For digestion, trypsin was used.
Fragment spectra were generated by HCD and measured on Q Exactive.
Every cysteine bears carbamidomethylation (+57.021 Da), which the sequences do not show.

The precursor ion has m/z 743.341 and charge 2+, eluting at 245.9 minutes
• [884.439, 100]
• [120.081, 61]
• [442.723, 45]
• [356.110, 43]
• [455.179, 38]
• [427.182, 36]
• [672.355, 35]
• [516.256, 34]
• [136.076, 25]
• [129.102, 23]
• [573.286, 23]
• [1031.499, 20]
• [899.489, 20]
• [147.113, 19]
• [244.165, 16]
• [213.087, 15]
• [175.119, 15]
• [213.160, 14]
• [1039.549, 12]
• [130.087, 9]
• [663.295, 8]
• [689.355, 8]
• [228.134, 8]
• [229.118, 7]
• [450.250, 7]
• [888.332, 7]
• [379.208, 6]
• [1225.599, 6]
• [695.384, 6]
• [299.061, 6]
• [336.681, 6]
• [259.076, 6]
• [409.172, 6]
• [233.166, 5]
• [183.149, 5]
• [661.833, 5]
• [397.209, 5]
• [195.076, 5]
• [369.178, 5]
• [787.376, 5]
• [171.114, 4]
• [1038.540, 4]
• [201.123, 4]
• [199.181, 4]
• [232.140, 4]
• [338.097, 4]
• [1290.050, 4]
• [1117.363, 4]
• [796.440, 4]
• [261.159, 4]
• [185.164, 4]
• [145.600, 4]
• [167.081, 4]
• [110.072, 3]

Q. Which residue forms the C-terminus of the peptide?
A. Arginine [R].

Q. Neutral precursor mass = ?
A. Applying (m/z − 1.00728) × 2 yields 1484.667 Da.

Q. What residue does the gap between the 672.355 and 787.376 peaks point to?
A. For a gap of 115.021, the match is aspartate (D), with residue mass 115.027.

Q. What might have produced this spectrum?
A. [Gln->pyro-Glu]-QDEVFPDVGHFGR
Est. probability: 0.99

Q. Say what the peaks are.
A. 110.072 -> immonium H, 120.081 -> immonium F, 175.119 -> y1, 201.123 -> int(EV-CO), 213.087 -> int(PD), 229.118 -> int(EV), 232.140 -> y2, 336.681 -> y6++, 338.097 -> b3-H2O, 356.110 -> b3, 369.178 -> int(PDVG), 379.208 -> y3, 427.182 -> a4, 442.723 -> y8++, 455.179 -> b4, 516.256 -> y9++, 573.286 -> y5, 672.355 -> y6, 787.376 -> y7, 884.439 -> y8, 1031.499 -> y9